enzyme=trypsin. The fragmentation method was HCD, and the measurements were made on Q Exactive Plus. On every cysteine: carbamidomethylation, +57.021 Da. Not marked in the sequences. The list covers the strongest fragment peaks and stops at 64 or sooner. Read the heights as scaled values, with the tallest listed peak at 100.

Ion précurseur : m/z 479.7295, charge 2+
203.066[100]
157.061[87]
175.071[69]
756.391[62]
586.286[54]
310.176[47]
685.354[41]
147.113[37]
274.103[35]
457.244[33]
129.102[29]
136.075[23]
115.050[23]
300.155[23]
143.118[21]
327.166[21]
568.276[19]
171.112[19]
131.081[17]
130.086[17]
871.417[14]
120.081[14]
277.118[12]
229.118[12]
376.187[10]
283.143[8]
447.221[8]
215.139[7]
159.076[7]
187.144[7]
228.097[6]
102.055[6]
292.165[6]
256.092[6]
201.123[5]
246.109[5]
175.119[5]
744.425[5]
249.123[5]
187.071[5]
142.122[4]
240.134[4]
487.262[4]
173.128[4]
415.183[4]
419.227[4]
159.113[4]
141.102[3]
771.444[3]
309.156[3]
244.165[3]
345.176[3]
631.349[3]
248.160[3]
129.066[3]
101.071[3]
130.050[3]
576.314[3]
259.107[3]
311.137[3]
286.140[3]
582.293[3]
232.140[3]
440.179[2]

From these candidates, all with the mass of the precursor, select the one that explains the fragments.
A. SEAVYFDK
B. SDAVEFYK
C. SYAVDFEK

Pick B, SDAVEFYK. Matched b and y ions stand at 2 for A, 9 for B and 2 for C.

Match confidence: 99%
Fragment assignments: y1 (147.113) | y2 (310.176) | y3 (457.244) | y4 (586.286) | y5 (685.354) | y6 (756.391) | y7 (871.417) | b2 (203.066) | b3 (274.103) | y1-H2O (129.102) | y1-NH3 (130.086) | y2-H2O (292.165) | y4-H2O (568.276) | b3-H2O (256.092) | a2 (175.071) | a3 (246.109) | int. AV-CO (143.118) | int. DA-CO (159.076) | int. AV (171.112) | int. DA (187.071) | int. VE-CO (201.123) | int. VE (229.118) | int. EF-CO (249.123) | int. EF-H2O (259.107) | int. EF (277.118) | int. FY-CO (283.143) | int. DAV (286.140) | int. AVE (300.155) | int. FY (311.137) | int. VEF (376.187) | int. DAVE (415.183) | int. EFY (440.179) | int. AVEF (447.221) | E immonium (102.055) | F immonium (120.081) | Y immonium (136.075)